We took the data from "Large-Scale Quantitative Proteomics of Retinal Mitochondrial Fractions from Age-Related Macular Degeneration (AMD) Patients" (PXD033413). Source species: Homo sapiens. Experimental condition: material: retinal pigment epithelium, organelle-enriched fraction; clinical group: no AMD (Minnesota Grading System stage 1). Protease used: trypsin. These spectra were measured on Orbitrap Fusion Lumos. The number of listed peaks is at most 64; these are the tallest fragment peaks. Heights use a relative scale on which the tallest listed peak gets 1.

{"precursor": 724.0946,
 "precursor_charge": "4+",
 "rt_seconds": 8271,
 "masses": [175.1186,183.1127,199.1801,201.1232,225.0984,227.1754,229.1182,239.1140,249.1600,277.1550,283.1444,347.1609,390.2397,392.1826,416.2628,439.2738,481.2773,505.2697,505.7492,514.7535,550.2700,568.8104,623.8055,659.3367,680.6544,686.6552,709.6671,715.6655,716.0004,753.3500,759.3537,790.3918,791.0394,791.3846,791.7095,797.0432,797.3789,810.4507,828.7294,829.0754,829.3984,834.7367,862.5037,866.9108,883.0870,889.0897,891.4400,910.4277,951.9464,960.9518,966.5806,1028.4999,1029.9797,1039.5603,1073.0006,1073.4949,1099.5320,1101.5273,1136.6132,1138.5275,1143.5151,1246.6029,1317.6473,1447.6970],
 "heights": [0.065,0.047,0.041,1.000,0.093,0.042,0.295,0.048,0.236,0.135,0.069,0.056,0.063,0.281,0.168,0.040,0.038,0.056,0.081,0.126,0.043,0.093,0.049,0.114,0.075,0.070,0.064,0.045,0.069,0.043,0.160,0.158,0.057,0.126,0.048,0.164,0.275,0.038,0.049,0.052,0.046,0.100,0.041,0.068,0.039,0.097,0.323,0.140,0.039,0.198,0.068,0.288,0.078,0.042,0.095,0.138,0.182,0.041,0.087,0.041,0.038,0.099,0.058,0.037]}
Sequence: DLYILMSHTSGSAAEAFAHTMQDLQR [almost certain, 99%]
Mods: none
Molecular formula: C124H193N35O41S2
Calculated monoisotopic mass: 2892.3535 Da
Precursor mass error: -1.4 ppm
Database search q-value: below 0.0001
Source protein: Retinol-binding protein 3 (RBP3, P10745)
Residues: 839-864
Order not fixed by the main ion series: D1-L2, G11-A14, M21-D23, L24-Q25
Labelled peaks: 175.1186 is y1, 416.2628 is y3, 790.3918 is y6, 891.4400 is y7, 1028.4999 is y8, 514.7535 is y8²⁺, 1099.5320 is y9, 550.2700 is y9²⁺, 1246.6029 is y10, 623.8055 is y10²⁺, 1317.6473 is y11, 866.9108 is y16²⁺, 910.4277 is y17²⁺, 960.9518 is y18²⁺, 686.6552 is y19³⁺, 1073.0006 is y20²⁺, 715.6655 is y20³⁺, 1138.5275 is y21²⁺, 797.0432 is y22³⁺, 834.7367 is y23³⁺, 889.0897 is y24³⁺, 229.1182 is b2, 392.1826 is b3, 505.2697 is b4, 1447.6970 is b14, 505.7492 is y8-H2O²⁺, 829.3984 is y15-H2O²⁺, 951.9464 is y18-H2O²⁺, 201.1232 is a2, 199.1801 is internal-IL-CO, 225.0984 is internal-SH, 227.1754 is internal-IL, 239.1140 is internal-HT, 249.1600 is internal-LY-CO, 277.1550 is internal-LY, 390.2397 is internal-LYI, 716.0004 is y20³⁺ 13C, 797.3789 is y22³⁺ 13C, 1073.4949 is y20²⁺ 13C